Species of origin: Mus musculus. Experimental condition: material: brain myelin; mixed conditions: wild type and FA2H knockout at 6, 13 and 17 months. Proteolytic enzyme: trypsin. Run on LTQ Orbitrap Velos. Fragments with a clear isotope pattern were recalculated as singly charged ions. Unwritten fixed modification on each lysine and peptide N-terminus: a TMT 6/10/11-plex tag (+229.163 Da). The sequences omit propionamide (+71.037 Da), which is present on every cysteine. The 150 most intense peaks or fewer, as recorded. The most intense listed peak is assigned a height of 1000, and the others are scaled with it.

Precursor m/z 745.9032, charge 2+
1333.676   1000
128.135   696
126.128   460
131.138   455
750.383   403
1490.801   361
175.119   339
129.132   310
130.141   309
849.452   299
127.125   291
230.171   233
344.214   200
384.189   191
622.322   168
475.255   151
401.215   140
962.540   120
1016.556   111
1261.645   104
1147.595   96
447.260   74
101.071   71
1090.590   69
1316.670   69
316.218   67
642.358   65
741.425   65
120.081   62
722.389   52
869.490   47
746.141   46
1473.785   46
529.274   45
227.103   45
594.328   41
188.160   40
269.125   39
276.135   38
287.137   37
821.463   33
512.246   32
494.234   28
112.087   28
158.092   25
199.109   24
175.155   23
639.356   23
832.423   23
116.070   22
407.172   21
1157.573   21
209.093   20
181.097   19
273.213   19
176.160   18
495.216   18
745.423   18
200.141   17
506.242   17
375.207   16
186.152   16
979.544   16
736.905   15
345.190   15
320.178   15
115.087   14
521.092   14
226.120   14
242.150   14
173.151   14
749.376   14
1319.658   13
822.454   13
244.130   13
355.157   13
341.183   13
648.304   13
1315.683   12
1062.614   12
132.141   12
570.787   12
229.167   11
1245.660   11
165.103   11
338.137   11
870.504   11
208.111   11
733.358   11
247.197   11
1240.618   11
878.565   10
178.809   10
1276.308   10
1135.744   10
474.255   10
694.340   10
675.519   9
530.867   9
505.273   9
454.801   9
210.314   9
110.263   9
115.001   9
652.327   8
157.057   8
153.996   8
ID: NMFQVIQPER
Confidence: 99%
Modifications: only the fixed ones
Monoisotopic mass: 1489.7914 Da
Error: +0.3 ppm
Bonds covered: 8 of 9
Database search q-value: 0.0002
Source protein: Ras GTPase-activating protein 3 (Rasa3, Q60790)
Protein positions: 644-653
Species: Mus musculus
Order not fixed by the main ion series: P8-E9
Explained peaks: 101.071 -> imm(Q), 112.087 -> imm(R-NH3), 120.081 -> imm(F), 126.128 -> reporter ion, 127.125 -> reporter ion, 128.135 -> reporter ion, 129.132 -> reporter ion, 130.141 -> reporter ion, 131.138 -> reporter ion, 132.141 -> reporter ion 13C, 158.092 -> y1-NH3, 175.119 -> y1, 199.109 -> PE-CO internal, 209.093 -> PE-H2O internal, 226.120 -> QP internal, 227.103 -> PE internal, 230.171 -> whole tag, 242.150 -> IQ internal, 276.135 -> FQ internal, 287.137 -> y2-NH3, 316.218 -> a1, 344.214 -> b1, 384.189 -> y3-NH3, 401.215 -> y3, 447.260 -> a2, 475.255 -> b2, 506.242 -> MFQV internal, 512.246 -> y4-NH3, 529.274 -> y4, 594.328 -> a3, 622.322 -> b3, 642.358 -> y5, 722.389 -> a4, 733.358 -> b4-NH3, 736.905 -> precursor-H2O 2+, 741.425 -> y6, 750.383 -> b4, 832.423 -> b5-NH3, 849.452 -> b5, 869.490 -> y7, 962.540 -> b6, 1016.556 -> y8, 1090.590 -> b7, 1147.595 -> y9, 1490.801 -> precursor